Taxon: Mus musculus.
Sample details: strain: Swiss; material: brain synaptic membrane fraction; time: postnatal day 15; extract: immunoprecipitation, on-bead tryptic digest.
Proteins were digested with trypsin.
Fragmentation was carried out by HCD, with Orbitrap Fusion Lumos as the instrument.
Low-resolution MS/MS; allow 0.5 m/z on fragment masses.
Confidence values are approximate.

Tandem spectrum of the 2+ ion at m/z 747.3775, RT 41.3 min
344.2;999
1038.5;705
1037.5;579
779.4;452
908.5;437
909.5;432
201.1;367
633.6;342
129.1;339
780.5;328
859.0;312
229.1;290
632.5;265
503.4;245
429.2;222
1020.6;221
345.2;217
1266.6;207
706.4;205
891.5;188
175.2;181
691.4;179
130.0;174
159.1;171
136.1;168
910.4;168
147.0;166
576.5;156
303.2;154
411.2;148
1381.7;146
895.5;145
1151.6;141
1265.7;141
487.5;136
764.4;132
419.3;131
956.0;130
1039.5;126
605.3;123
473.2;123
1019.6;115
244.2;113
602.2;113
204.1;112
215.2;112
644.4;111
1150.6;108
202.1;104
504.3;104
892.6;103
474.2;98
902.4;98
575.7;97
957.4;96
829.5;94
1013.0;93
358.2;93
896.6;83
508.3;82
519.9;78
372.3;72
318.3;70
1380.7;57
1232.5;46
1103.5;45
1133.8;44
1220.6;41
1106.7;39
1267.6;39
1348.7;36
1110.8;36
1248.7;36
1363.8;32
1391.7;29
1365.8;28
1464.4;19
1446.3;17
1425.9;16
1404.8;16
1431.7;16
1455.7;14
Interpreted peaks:
129.1,y(1)-H2O
147.0,y(1)
201.1,a(2)
229.1,b(2)
303.2,y(2)
344.2,b(3)
429.2,a(4)
503.4,y(4)
504.3,y(4) isotope
632.5,y(5)
633.6,y(10)++
779.4,y(6)
891.5,y(7)-NH3
892.6,y(7)-NH3 isotope
908.5,y(7)
1037.5,y(8)
1150.6,y(9)
1248.7,y(10)-NH3
1265.7,y(10)
1363.8,y(11)-NH3
1380.7,y(11)
Peptide: LDDIEEFESIRK
Assignment confidence: 99%
Calculated monoisotopic mass: 1492.7409 Da
Explained intensity: 42%
Backbone bonds with an ion: 10 of 11
Protein's organism: Mus musculus
Neutral mass: 1492.740 Da